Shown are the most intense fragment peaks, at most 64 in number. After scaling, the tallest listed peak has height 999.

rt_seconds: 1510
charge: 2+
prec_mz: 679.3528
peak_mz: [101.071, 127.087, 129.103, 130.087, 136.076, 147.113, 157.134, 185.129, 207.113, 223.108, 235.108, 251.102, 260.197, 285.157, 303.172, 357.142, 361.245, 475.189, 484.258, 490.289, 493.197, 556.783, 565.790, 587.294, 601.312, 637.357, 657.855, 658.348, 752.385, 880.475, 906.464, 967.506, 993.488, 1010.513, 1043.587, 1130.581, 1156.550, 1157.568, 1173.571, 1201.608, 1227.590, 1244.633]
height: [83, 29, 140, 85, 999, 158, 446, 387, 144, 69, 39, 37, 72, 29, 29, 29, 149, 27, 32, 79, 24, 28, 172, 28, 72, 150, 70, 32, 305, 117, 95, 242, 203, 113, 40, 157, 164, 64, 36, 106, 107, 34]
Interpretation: unknown
Neutral mass: 1356.691 Da

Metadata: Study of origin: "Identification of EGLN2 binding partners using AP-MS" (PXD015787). The sample was obtained from Homo sapiens. Experimental condition: material: cell lysate GST pull-down; extract: GST affinity purification, tryptic peptides. Protein cleavage by trypsin. Which instrument and fragmentation? Q Exactive and HCD.